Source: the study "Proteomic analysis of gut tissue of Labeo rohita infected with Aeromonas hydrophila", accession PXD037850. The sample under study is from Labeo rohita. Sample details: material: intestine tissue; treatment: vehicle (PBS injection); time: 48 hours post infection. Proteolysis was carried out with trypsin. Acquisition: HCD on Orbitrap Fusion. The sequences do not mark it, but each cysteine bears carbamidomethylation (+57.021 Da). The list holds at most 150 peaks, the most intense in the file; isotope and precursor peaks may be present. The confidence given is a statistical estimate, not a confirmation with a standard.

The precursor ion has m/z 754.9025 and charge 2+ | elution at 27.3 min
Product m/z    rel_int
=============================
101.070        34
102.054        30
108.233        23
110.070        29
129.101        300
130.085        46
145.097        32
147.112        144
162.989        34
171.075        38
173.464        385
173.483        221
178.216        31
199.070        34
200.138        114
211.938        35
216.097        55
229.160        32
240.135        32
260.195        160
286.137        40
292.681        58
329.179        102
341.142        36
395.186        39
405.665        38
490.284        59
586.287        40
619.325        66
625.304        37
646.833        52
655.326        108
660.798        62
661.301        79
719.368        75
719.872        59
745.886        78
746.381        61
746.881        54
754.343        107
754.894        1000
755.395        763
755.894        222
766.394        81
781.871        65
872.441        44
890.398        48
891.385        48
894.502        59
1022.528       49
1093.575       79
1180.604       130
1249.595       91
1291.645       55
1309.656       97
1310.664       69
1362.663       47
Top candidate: AKESAQKFETELK 99%
Modifications: none; Monoisotopic mass: 1507.7882 Da; Error: +1.5 ppm; Bonds covered: 9 of 12; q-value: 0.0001; Source protein: Myosin-11-like isoform X1 (ROHU_015601, A0A498NNZ3)
Interpreted peaks: 147.112: y1, 260.195: y2, 490.284: y4, 619.325: y5, 766.394: y6, 1093.575: y9, 1180.604: y10, 1309.656: y11, 655.326: y11++, 719.368: y12++, 200.138: b2, 329.179: b3, 1249.595: b11, 625.304: b11++, 1362.663: b12, 129.101: y1-H2O, 130.085: y1-NH3, 1291.645: y11-H2O, 745.886: prec-H2O++, 754.894: prec++, 101.070: Q immonium, 102.054: E immonium, 719.872: y12++ isotope, 755.395: prec++ isotope, 755.894: prec++ 2nd isotope, 1310.664: y11 isotope